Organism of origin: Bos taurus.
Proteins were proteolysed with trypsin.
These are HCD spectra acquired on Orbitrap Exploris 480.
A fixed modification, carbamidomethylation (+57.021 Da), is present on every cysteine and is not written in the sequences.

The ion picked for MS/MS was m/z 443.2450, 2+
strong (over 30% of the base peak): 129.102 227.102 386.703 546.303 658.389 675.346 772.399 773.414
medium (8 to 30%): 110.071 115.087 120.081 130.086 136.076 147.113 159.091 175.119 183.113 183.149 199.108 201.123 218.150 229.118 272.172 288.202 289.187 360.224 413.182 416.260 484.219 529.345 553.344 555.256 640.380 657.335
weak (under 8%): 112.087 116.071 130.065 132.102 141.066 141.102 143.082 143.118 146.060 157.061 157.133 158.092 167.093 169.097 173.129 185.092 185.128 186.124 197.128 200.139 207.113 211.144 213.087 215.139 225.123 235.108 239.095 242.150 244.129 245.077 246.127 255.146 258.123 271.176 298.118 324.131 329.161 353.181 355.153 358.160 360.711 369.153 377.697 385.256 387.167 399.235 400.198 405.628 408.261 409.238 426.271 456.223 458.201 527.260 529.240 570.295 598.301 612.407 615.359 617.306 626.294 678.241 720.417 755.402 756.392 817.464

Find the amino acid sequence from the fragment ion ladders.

The neutral mass calculated from the precursor m/z 443.2450 and charge 2+ is 884.475 Da.

y series from the C-terminal end, starting value H2O + H+ (19.018):
y1 147.113: +128.095 = K
y2 218.150: +71.037 = A
y3 289.187: +71.037 = A
y4 360.224: +71.037 = A
y5 546.303: +186.079 = W
y6 675.346: +129.043 = E
y7 772.399: +97.053 = P
From the last y ion up to MH+: 113.08 = L/I

The match is the peptide LPEWAAAK. Its calculated mass is 884.476 Da. The ladders do not distinguish L from I.

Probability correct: 0.99
Peak assignments: y1-H2O (129.102) | y1-NH3 (130.086) | y1 (147.113) | immonium W (159.091) | a2 (183.149) | y2-H2O (200.139) | y2-NH3 (201.123) | b2 (211.144) | y2 (218.150) | y3-H2O (271.176) | y3 (289.187) | int(WAA) (329.161) | y4 (360.224) | int(EWA-H2O) (369.153) | y7-H2O++ (377.697) | y7++ (386.703) | int(EWA) (387.167) | int(WAAA) (400.198) | int(PEW) (413.182) | int(EWAA) (458.201) | int(PEWA) (484.219) | y5 (546.303) | int(PEWAA) (555.256) | int(PEWAAA) (626.294) | y6-H2O (657.335) | y6 (675.346) | y7 (772.399)